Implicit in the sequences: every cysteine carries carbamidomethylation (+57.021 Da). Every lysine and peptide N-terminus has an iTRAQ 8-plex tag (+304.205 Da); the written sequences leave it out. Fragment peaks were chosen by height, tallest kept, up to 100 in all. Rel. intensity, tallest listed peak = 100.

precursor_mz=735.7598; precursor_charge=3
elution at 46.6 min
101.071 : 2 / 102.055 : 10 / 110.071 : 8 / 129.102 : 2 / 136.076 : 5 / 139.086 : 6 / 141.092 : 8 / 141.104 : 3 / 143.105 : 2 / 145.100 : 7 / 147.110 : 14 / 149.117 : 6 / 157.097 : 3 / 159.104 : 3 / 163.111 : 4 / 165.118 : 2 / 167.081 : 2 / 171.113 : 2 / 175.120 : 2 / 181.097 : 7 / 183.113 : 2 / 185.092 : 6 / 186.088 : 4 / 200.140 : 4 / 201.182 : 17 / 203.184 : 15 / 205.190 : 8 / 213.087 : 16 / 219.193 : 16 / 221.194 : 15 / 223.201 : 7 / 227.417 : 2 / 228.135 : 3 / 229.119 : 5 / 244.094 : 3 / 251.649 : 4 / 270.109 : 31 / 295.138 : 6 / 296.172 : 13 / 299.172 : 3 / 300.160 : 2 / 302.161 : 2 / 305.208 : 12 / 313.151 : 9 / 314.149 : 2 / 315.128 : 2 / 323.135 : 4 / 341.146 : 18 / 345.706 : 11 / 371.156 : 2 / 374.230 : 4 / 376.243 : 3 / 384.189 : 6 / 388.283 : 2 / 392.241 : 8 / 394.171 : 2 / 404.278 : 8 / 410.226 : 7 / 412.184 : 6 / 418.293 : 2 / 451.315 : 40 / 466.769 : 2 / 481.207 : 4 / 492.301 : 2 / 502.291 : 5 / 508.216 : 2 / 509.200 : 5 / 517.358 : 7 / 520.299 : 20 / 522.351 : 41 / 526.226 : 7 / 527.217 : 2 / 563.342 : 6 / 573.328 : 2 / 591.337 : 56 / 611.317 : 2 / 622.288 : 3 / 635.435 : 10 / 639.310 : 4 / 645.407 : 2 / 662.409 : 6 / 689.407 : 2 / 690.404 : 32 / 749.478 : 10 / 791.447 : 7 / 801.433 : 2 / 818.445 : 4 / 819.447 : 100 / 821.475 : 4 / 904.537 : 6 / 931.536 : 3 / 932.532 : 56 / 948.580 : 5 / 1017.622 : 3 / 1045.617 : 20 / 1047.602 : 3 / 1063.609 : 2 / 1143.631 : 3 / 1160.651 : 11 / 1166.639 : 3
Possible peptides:
  SQAVELLPDGAANLAK, probability 0.99
Monoisotopic mass: 2204.2626 Da
Intensity explained: 63%
Bond coverage: 13 of 15
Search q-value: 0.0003
Residues the ladder does not order: G10-A12
Peaks accounted for:
  101.07 imm Q
  102.06 imm E
  171.11 int AV
  185.09 int PD-CO
  186.09 int AN
  200.14 int NL-CO
  213.09 int PD
  228.14 int NL
  229.12 int VE
  270.11 int PDG
  299.17 int QAV
  315.13 int DGAA
  341.15 int PDGA
  392.24 b1
  451.32 y1
  492.30 a2
  502.29 b2-H2O
  520.30 b2
  522.35 y2
  526.23 int PDGAAN
  563.34 a3
  573.33 b3-H2O
  591.34 b3
  635.44 y3
  662.41 a4
  690.40 b4
  749.48 y4
  791.45 a5
  801.43 b5-H2O
  819.45 b5
  904.54 a6
  931.54 y7-NH3
  932.53 b6
  948.58 y7
  1017.62 a7
  1045.62 b7
  1063.61 y8
  1143.63 y9-NH3
  1160.65 y9

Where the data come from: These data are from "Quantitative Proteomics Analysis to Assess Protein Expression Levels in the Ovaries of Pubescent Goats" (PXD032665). The sample under study is from Capra hircus. Sample conditions: strain: Anhui white goat; material: ovary; itraq mix: prepubertal and pubertal ovaries. Digestion: trypsin. Run on Q Exactive HF.